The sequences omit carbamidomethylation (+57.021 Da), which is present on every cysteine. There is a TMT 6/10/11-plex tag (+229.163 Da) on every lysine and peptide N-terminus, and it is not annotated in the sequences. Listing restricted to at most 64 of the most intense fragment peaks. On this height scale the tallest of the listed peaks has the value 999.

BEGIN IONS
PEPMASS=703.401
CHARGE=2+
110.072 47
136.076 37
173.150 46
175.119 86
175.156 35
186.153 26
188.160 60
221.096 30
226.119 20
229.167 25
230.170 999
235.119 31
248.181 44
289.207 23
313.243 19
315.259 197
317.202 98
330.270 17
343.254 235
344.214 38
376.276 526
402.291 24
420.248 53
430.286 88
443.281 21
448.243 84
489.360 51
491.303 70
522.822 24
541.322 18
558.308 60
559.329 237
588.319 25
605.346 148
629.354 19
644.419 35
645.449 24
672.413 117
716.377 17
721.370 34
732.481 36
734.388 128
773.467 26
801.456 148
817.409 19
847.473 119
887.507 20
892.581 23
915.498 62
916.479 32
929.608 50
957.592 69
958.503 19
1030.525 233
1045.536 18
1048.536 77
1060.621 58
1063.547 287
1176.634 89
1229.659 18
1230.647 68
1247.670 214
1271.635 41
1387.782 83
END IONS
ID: ISELENDK
P(correct): 99%
Modified residues: only the fixed ones; Chemical formula: C55[13C]8H106N12[15N]2O21; Monoisotopic mass: 1404.7866 Da; Cleavages seen: 7 of 7; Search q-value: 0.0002; Protein: ATP-dependent Clp protease ATP-binding subunit ClpL (clpL, Q99R88); Precursor neutral mass: 1404.787 Da; Order not shown by the fragments: none
Annotated peaks: 230.170 (cleaved tag); 315.259 (a(1)); 343.254 (b(1)); 376.276 (y(1)); 402.291 (a(2)); 430.286 (b(2)); 491.303 (y(2)); 541.322 (b(3)-H2O); 559.329 (b(3)); 588.319 (y(3)-NH3); 605.346 (y(3)); 644.419 (a(4)); 672.413 (b(4)); 716.377 (y(4)-H2O); 734.388 (y(4)); 801.456 (b(5)); 847.473 (y(5)); 887.507 (a(6)); 915.498 (b(6)); 958.503 (y(6)-H2O); 1030.525 (b(7)); 1045.536 (y(7)-H2O); 1063.547 (y(7))

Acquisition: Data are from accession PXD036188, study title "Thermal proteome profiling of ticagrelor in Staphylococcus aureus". This one is from Staphylococcus aureus. Experimental condition: tmt mix: ticagrelor doses and temperatures (2D thermal proteome profiling). Protease for the digest: trypsin. Measured on Q Exactive.